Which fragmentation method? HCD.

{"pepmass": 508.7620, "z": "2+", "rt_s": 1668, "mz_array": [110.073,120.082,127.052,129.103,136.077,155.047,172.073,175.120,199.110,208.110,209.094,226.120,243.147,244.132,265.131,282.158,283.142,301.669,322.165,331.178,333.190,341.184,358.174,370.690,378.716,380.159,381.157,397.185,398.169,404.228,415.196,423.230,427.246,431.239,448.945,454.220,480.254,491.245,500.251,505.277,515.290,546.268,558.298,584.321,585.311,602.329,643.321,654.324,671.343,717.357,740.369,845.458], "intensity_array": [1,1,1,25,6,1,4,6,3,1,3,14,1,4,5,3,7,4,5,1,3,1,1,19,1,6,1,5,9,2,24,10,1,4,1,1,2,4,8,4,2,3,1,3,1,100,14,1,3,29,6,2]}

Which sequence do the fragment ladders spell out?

The precursor has m/z 508.7620 and charge 2+, which gives a neutral mass of 1015.509 Da.

With water plus a proton (19.018) as the starting point, the y ladder from the C-terminus reads:
y1 175.120: +156.102 = R
y3 333.190: +158.070 = possibly A + S, or G + T (order not shown)
y4 404.228: +71.038 = A
y5 505.277: +101.049 = T
y6 602.329: +97.052 = P
y7 717.357: +115.028 = D
y8 845.458: +128.101 = K
Subtract the last y ion from the whole peptide (MH+): 171.06 = possibly G + N (order not shown)

Beginning at a proton (1.007), read the b ions from the N-terminus:
b2 172.073: +171.066 = possibly G + N (order not shown)
b4 415.196: +243.123 = possibly D + K, or R + S (order not shown)

Combined: {171.066}KDPTA{158.070}R. These steps give only the mass of each gap.

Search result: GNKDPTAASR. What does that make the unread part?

- GN: calculated 171.064, observed 171.066
- AS: calculated 158.069, observed 158.070
Whole peptide: calculated 1015.505 Da, measured 1015.509.

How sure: high
What each peak is:
ion	m/z
b2-NH3+	155.047
b2+	172.073
y1+	175.120
PT internal	199.110
NK internal	243.147
KD internal	244.132
b3-H2O+	282.158
b3-NH3+	283.142
y6++	301.669
y3+	333.190
KDP internal	341.184
NKD internal	358.174
b4-H2O+	397.185
b4-NH3+	398.169
y4+	404.228
b4+	415.196
y8++	423.230
y9++	480.254
prec-NH3++	500.251
y5+	505.277
y6-H2O+	584.321
y6+	602.329
y7+	717.357
y8+	845.458